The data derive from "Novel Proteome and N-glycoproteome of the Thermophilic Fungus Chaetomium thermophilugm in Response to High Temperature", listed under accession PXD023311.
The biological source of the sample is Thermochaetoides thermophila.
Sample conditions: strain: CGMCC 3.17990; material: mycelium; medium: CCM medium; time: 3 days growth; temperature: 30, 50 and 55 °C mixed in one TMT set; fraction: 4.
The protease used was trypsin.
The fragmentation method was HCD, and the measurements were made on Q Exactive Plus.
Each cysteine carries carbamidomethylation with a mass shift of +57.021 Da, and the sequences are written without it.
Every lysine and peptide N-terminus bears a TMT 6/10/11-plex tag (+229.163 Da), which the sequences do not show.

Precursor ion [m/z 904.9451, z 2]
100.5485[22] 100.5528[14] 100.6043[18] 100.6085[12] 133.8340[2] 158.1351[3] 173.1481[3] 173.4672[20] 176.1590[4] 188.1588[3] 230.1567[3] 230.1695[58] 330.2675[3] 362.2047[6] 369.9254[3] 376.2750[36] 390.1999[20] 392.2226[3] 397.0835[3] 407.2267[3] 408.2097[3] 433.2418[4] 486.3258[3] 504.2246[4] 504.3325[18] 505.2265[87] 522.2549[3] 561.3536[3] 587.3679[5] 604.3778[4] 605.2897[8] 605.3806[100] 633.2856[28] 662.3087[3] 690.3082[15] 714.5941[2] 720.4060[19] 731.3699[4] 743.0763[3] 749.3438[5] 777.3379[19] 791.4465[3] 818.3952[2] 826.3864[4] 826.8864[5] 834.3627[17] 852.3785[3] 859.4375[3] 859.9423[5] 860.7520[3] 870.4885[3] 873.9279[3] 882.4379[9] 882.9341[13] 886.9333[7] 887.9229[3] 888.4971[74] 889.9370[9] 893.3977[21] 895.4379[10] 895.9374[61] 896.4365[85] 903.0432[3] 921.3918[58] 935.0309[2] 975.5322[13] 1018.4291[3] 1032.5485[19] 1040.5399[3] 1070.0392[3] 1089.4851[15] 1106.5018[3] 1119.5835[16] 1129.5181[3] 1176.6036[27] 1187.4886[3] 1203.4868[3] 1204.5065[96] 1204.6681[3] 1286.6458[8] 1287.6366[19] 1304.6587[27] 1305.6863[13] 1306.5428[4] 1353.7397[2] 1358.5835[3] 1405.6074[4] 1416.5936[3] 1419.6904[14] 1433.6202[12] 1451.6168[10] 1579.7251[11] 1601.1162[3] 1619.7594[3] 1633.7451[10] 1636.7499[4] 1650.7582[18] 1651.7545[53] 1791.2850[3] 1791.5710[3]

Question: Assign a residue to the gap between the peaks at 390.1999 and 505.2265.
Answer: The match is aspartate (D): gap 115.0266, residue mass 115.0269.

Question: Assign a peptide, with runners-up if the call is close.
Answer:
1. CDQGSGSPADTQK 0.99

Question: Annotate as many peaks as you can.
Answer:
m/z 605.3806: y3
m/z 1204.5065: b10
m/z 505.2265: b2
m/z 896.4365: prec-NH3 2+
m/z 888.4971: y6
m/z 895.9374: prec-H2O 2+
m/z 921.3918: b7
m/z 230.1695: intact tag
m/z 376.2750: y1
m/z 633.2856: b3
m/z 1176.6036: y10
m/z 1304.6587: y11
m/z 893.3977: a7
m/z 390.1999: b1
m/z 1287.6366: y11-NH3
m/z 1032.5485: y8
m/z 720.4060: y4
m/z 777.3379: b5
m/z 504.3325: y2
m/z 834.3627: b6
m/z 1119.5835: y9
m/z 1089.4851: b9
m/z 690.3082: b4
m/z 1419.6904: y12
m/z 975.5322: y7
m/z 1433.6202: b12
m/z 605.2897: a3
m/z 1286.6458: y11-H2O
m/z 362.2047: a1
m/z 587.3679: y3-H2O
m/z 749.3438: a5
m/z 486.3258: y2-H2O
m/z 1187.4886: b10-NH3
m/z 791.4465: y5
m/z 870.4885: y6-H2O
m/z 662.3087: a4
m/z 1416.5936: b12-NH3

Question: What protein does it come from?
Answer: Uncharacterized protein (CTHT_0053570, G0SDZ7, Chaetomium thermophilum), residues 75 to 87.